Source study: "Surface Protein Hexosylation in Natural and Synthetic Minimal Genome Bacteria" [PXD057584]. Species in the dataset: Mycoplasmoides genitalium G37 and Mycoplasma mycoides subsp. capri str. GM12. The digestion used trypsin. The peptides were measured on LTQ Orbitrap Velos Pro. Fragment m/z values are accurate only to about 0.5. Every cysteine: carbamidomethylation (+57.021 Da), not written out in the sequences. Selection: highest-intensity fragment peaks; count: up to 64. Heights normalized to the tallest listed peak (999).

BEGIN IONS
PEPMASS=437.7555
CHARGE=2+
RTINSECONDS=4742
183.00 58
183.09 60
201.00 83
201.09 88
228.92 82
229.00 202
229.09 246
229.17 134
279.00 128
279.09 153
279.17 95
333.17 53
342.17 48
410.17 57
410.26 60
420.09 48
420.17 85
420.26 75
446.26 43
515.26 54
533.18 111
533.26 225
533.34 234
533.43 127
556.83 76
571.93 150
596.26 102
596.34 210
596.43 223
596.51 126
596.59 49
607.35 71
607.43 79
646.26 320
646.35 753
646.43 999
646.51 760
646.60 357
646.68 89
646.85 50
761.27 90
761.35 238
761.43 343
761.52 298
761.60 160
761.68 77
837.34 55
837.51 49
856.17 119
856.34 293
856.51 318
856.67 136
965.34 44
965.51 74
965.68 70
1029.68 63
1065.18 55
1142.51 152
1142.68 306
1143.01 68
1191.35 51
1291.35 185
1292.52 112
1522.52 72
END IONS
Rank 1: IDLSLWK
P(correct): 0.99
Mods: none
Backbone bonds with an ion: 5 of 6
Precursor neutral mass: 873.496 Da
Identified fragments: 646.43 y5, 761.43 y6, 229.09 b2, 533.34 y4, 201.09 a2, 515.26 y4-H2O, 333.17 y2, 342.17 b3, 446.26 y3